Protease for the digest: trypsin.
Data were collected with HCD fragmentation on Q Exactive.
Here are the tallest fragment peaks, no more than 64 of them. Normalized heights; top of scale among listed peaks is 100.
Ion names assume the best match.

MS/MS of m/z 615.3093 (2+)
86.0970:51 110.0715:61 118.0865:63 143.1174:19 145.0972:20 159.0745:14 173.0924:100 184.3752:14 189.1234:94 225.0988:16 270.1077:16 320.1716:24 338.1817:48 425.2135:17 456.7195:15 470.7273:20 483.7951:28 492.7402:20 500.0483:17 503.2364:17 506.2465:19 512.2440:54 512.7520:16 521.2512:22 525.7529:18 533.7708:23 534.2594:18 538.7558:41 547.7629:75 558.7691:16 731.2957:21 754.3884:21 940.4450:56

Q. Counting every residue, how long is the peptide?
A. Its length is 11 residues.

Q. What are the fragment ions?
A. 173.0924 [internal TA] | 189.1234 [y2] | 547.7629 [b10-H2O++] | 118.0865 [y1] | 110.0715 [imm. H] | 940.4450 [b8] | 512.2440 [b5] | 86.0970 [imm. L/I] | 338.1817 [b3] | 320.1716 [b3-H2O] | 521.2512 [b9++] | 754.3884 [b6] | 145.0972 [internal TA-CO] | 470.7273 [b8++] | 506.2465 [y9-H2O++] | 425.2135 [b4] | 225.0988 [internal SH] | 558.7691 [y10++]

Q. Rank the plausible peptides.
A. LSHSSK(+114.04)GETAV
Match confidence: 99%

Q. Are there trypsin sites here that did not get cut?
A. There are none.

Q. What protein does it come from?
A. Frizzled-7 (Fzd7, Q61090), residues 562 to 572.

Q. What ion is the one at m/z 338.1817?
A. The peak at m/z 338.1817 is assigned to b3, which represents the first 3 residues (LSH), charge 1+.